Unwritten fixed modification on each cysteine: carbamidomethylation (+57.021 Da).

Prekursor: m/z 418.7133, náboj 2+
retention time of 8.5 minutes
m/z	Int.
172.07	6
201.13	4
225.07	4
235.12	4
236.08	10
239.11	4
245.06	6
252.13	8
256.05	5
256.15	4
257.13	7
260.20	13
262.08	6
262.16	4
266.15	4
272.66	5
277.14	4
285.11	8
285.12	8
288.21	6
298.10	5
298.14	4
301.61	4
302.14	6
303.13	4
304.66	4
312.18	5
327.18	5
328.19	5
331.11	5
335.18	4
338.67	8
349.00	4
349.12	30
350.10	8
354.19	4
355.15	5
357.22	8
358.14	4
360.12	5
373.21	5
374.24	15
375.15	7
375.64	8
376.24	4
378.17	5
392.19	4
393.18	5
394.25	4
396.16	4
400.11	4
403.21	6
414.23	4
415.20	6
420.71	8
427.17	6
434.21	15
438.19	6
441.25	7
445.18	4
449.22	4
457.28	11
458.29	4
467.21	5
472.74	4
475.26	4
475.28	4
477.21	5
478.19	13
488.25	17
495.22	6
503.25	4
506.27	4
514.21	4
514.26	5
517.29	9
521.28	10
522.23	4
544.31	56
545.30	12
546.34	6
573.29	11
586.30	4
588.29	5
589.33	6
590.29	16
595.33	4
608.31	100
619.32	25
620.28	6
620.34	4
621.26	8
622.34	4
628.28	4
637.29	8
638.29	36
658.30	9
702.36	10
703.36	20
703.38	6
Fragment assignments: 260.20 (y2 +IK), 374.24 (y3 +N), 521.28 (y4 +M[+15.9949]), 608.31 (y5 +S), 304.66 (y5++), 354.19 (y6++ +V), 357.22 (y3-NH3), 457.28 (y4-CH4SO), 544.31 (y5-CH4SO), 590.29 (y5-H2O), 272.66 (y5-CH4SO++), 298.14 (b3-H2O), 445.18 (b4-H2O), 201.13 (a2), 331.11 (int. SM[+15.9949]N-H2O), 349.12 (int. SM[+15.9949]N)
Putative peptide: EVSM[+15.9949]NIK
Confidence: 0.98
Mass error: +1.3 ppm
Explained intensity: 34%
Backbone bonds with an ion: 5 of 6
From protein: Small ribosomal subunit protein uS13 (rpsM, Q57CT0)
Protein positions: 73-79
Organism: Brucella abortus
Order not fixed by the main ion series: I6-K7

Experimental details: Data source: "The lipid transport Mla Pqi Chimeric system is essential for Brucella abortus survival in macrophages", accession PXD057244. Biological source: Brucella abortus. Conditions of this sample: material: cell lysate; extract: Strep-tag affinity pull-down of MpcA (MagStrep XT beads). Cleavage enzyme: trypsin. Data were collected on timsTOF Pro.